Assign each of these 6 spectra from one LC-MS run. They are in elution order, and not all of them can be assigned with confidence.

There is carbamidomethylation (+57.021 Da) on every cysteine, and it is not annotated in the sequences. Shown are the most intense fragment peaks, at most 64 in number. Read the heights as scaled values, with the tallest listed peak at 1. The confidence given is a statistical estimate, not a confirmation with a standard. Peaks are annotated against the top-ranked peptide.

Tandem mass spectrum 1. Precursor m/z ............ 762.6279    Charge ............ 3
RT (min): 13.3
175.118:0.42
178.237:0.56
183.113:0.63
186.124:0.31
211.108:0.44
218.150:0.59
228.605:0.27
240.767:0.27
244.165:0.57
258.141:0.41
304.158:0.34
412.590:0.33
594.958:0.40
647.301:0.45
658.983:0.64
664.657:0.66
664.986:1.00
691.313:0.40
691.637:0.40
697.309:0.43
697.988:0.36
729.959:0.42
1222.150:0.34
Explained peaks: none made
Leading candidate: unidentified

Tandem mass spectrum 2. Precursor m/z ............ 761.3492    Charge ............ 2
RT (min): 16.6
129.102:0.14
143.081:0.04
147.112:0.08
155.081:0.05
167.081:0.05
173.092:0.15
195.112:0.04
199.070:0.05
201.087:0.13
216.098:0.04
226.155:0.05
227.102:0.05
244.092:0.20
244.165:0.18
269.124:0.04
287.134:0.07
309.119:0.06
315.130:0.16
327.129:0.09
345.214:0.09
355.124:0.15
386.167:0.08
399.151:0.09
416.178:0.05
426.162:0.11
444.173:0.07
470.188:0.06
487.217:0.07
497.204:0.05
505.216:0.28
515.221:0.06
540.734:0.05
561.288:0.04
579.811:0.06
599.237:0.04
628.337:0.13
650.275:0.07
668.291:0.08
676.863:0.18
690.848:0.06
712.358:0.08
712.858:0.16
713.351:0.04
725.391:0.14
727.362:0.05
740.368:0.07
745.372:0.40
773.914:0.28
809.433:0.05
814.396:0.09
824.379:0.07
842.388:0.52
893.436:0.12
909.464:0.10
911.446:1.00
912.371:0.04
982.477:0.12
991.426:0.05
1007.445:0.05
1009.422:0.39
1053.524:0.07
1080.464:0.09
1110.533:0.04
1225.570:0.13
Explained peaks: none made
Leading candidate: unidentified

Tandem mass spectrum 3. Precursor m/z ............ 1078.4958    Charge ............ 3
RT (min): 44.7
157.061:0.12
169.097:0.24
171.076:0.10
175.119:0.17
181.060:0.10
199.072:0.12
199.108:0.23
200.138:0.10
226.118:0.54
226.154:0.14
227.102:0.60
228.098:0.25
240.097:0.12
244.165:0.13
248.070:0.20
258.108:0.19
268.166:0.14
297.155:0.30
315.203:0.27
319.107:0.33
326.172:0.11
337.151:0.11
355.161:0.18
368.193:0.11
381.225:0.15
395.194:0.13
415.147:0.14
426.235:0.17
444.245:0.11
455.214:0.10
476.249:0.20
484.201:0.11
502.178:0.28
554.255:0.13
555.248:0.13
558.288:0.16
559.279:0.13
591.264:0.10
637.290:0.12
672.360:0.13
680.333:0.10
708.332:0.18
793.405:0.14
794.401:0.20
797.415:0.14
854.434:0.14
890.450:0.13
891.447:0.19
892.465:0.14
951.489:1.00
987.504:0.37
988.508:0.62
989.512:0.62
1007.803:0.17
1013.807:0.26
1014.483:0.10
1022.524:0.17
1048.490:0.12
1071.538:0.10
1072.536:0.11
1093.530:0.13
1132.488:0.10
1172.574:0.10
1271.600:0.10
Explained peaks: none made
Leading candidate: unknown

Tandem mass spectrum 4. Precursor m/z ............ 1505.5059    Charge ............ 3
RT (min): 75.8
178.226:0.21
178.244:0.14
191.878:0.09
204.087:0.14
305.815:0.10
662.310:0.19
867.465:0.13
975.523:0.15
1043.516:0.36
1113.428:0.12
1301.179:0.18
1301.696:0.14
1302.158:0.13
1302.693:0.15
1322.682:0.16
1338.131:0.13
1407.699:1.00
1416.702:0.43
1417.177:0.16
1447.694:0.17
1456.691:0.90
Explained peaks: none made
Leading candidate: no peptide assigned

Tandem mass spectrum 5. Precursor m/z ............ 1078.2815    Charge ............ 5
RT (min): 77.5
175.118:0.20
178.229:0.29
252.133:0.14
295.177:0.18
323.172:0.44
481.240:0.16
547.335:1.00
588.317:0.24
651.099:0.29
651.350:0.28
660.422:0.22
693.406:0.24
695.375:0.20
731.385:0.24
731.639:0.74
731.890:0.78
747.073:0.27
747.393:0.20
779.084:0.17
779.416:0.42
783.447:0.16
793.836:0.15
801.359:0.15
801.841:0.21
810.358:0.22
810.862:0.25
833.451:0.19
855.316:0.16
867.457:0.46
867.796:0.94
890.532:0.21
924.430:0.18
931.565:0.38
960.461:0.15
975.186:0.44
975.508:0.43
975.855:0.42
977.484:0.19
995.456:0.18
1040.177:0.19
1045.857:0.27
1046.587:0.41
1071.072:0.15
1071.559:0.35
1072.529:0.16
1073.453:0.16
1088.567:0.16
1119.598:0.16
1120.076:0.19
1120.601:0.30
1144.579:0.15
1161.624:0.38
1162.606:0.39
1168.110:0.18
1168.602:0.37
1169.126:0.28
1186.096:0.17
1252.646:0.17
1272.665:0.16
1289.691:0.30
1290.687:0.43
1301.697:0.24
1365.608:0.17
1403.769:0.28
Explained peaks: none made
Leading candidate: unknown

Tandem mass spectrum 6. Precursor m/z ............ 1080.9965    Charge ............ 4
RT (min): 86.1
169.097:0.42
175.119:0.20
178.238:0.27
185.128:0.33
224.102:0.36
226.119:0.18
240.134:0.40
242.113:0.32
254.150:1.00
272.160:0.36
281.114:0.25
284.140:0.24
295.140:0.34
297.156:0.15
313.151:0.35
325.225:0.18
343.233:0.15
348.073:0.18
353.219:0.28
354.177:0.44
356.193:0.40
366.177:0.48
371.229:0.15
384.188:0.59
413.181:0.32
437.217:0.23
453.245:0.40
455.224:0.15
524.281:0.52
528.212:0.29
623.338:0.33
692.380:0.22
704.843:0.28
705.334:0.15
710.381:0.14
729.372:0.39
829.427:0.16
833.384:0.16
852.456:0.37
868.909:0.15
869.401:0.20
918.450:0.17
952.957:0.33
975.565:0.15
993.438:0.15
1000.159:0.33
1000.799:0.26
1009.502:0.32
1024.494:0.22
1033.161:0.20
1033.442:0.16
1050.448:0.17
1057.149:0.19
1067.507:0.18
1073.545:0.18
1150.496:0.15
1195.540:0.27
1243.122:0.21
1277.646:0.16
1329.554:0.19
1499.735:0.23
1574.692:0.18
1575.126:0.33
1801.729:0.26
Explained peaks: none made
Leading candidate: none found

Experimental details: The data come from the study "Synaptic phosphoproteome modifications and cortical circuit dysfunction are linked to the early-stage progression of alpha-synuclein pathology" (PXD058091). Derived from Mus musculus. Sample details: strain: C57; material: sensorimotor cortex homogenate; treatment: alpha-synuclein preformed fibrils; time: 3 months post-injection; extract: phosphopeptide enrichment (PolyMAC). Protease for the digest: trypsin. Instrument used: Orbitrap Fusion Lumos. Fragmentation used: HCD.